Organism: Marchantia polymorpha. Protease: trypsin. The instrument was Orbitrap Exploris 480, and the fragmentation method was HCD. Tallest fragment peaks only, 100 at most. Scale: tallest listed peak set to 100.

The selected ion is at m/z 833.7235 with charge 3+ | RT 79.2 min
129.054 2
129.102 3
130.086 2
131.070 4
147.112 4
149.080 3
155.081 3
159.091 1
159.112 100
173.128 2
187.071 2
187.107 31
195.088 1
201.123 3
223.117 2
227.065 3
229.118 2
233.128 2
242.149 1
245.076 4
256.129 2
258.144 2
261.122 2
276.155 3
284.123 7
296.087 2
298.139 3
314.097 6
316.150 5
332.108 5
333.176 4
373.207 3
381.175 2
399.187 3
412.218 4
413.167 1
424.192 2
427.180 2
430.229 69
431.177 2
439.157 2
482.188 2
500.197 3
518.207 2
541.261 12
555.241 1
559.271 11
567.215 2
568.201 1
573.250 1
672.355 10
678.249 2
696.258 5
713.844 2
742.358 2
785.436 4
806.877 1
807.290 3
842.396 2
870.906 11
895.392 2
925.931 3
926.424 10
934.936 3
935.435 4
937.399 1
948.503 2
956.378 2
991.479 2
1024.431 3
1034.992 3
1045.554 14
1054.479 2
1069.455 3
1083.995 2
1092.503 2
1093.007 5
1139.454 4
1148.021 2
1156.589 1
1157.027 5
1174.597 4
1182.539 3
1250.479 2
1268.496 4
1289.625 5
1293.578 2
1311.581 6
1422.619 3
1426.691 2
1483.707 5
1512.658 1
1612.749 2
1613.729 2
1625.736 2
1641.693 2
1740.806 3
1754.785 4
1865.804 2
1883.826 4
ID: SVEDSLQGAEGHDEPYIIEPGEK [99%]
PTMs: none; Chemical formula: C107H163N27O42; Precursor mass error: +1.5 ppm; Bonds covered: 21 of 22; Neutral mass: 2498.149 Da; Cleavage: one end was not made by the enzyme; Residues the ladder does not order: S1-V2
Fragment matches:
159.11 a2
430.23 y4
187.11 b2
1045.55 y9
541.26 y5-H2O
870.91 y16^2+
559.27 y5
926.42 y17-NH3^2+
672.36 y6
284.12 internal-EPG
314.10 internal-EDS-H2O
1093.01 y20^2+ iso1
1483.71 y13
332.11 internal-EDS
316.15 b3
1289.63 y11
1157.03 y21^2+
785.44 y7
147.11 y1
333.18 y3
412.22 y4-H2O
1174.60 y10
935.44 y17^2+ iso1
245.08 internal-ED
1034.99 y19^2+
129.10 y1-H2O
298.14 b3-H2O
201.12 internal-SL
1740.81 y16
925.93 y17-H2O^2+
276.16 y2
500.20 b5-H2O
934.94 y17^2+
155.08 internal-PG
227.07 internal-ED-H2O
439.16 internal-EGHD
1092.50 y20^2+
991.48 y18^2+
431.18 b4
1426.69 y12
1148.02 y21-H2O^2+
1612.75 y14
258.14 y2-H2O
261.12 internal-PY
173.13 internal-SL-CO
713.84 y12^2+
742.36 y13^2+
233.13 internal-PY-CO
948.50 y8
130.09 y1-NH3
518.21 b5
229.12 internal-VE
842.40 y15^2+
187.07 internal-EG
1084.00 b20^2+
195.09 internal-GH
806.88 y14^2+
1156.59 y10-H2O
242.15 internal-LQ
413.17 b4-H2O